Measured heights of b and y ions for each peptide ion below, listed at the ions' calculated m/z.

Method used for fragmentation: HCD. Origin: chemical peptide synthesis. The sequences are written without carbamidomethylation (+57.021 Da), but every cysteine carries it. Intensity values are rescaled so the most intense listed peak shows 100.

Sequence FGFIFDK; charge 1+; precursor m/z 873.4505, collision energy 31
147.113[12] (y1)
205.097[7] (b2)
262.140[22] (y2)
352.166[91] (b3)
409.208[100] (y3)
465.250[33] (b4)
522.292[29] (y4)
612.318[8] (b5)
669.361[12] (y5)
726.382[9] (y6)
727.345[19] (b6)

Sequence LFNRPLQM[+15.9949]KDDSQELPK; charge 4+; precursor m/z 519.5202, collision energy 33
147.113[13] (y1)
244.166[100] (y2)
261.160[9] (b2)
314.682[1] (b5++)
357.250[12] (y3)
375.203[1] (b3)
486.292[6] (y4)
530.269[5] (y9++)
531.304[4] (b4)
567.626[3] (y14+++)
603.787[5] (y10++)
605.640[58] (y15+++)
614.351[4] (y5)
628.357[15] (b5)
654.663[68] (y16+++)
667.816[1] (y11++)
687.845[2] (b11++)
701.383[10] (y6)
724.359[1] (y12++)
731.361[2] (b12++)
772.885[7] (y13++)
816.410[14] (y7)
859.912[12] (b14++)
869.499[2] (b7)
907.957[2] (y15++)
931.437[27] (y8)
1059.532[8] (y9)
1206.567[2] (y10)

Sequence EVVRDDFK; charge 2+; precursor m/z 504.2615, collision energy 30
147.113[37] (y1)
229.118[3] (b2)
294.181[78] (y2)
409.208[7] (y3)
439.740[5] (y7++)
599.315[8] (b5)
680.336[5] (y5)
714.342[100] (b6)
779.405[11] (y6)
861.410[18] (b7)

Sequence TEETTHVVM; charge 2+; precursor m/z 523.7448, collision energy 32
150.058[57] (y1)
231.098[100] (b2)
249.127[19] (y2)
350.151[31] (b6++)
360.140[9] (b3)
399.685[17] (b7++)
449.219[2] (b8++)
485.254[11] (y4)
562.235[3] (b5)
586.302[8] (y5)
687.349[15] (y6)
699.294[44] (b6)
798.363[52] (b7)
816.392[45] (y7)
897.431[13] (b8)
945.435[11] (y8)